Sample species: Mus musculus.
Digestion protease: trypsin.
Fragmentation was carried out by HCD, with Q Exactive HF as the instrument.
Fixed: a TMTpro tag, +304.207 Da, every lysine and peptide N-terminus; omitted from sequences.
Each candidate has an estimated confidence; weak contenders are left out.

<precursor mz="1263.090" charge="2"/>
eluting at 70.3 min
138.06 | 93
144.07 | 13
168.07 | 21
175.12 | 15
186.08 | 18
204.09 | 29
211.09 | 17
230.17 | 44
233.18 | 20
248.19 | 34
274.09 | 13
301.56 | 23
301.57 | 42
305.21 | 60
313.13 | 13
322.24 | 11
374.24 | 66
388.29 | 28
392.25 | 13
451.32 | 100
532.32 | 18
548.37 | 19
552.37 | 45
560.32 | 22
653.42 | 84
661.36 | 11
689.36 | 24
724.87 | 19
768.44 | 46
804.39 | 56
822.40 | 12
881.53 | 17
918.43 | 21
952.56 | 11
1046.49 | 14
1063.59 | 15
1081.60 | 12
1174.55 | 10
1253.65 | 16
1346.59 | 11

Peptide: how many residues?
It has 16 residues.

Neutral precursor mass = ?
The calculation (m/z − 1.00728) × 2 returns 2524.165 Da.

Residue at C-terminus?
Lysine, K.

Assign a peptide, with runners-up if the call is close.
  S[Phospho]WEDNQQGDEALDTTK (0.99)

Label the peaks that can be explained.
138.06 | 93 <unknown>
144.07 | 13 <unknown>
168.07 | 21 <unknown>
175.12 | 15 <unknown>
186.08 | 18 <unknown>
204.09 | 29 <unknown>
211.09 | 17 <unknown>
230.17 | 44 <unknown>
233.18 | 20 <unknown>
248.19 | 34 <unknown>
274.09 | 13 <unknown>
301.56 | 23 <unknown>
301.57 | 42 <unknown>
305.21 | 60 <whole tag>
313.13 | 13 <unknown>
322.24 | 11 <unknown>
374.24 | 66 <unknown>
388.29 | 28 <unknown>
392.25 | 13 <unknown>
451.32 | 100 <y1>
532.32 | 18 <unknown>
548.37 | 19 <unknown>
552.37 | 45 <y2>
560.32 | 22 <b2-H3PO4>
653.42 | 84 <y3>
661.36 | 11 <unknown>
689.36 | 24 <b3-H3PO4>
724.87 | 19 <unknown>
768.44 | 46 <y4>
804.39 | 56 <b4-H3PO4>
822.40 | 12 <unknown>
881.53 | 17 <y5>
918.43 | 21 <b5-H3PO4>
952.56 | 11 <y6>
1046.49 | 14 <b6-H3PO4>
1063.59 | 15 <y7-H2O>
1081.60 | 12 <y7>
1174.55 | 10 <b7-H3PO4>
1253.65 | 16 <y9>
1346.59 | 11 <b9-H3PO4>

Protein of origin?
Testican-2 (Spock2, Q9ER58), residues 72 to 87.

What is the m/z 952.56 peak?
What appears at m/z 952.56 is y6, namely the last 6 residues (ALDTTK), charge 1+.